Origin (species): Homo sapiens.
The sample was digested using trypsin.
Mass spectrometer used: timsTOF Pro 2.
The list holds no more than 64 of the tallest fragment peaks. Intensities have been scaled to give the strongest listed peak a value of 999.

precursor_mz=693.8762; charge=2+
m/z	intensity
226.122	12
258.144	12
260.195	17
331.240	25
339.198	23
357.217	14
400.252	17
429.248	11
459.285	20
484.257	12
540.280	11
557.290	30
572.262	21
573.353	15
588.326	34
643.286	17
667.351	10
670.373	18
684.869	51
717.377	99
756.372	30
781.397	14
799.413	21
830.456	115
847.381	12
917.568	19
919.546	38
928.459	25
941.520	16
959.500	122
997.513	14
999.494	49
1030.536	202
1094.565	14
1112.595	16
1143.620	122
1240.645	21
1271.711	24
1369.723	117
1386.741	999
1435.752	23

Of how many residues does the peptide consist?
It has 12 residues.

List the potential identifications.
N[Deamidated]KLAELEEALQK (99%)

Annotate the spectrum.
459.285 y4 | 588.326 y5 | 717.377 y6 | 830.456 y7 | 959.500 y8 | 1030.536 y9 | 1143.620 y10 | 1271.711 y11 | 357.217 b3 | 557.290 b5 | 670.373 b6 | 799.413 b7 | 928.459 b8 | 999.494 b9 | 1240.645 b11 | 258.144 y2-NH3 | 339.198 b3-H2O | 781.397 b7-H2O | 1094.565 b10-H2O | 684.869 p-H2O++ | 1386.741 p

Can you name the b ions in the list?
b3, b5, b6, b7, b8, b9 and b11.

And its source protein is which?
Keratin, type II cytoskeletal 5 (KRT5, P13647), residues 430 to 441.

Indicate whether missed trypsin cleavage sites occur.
1, on the C-terminal side of K2.

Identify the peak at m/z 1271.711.
What appears at m/z 1271.711 is y11, namely the last 11 residues (KLAELEEALQK), charge 1+.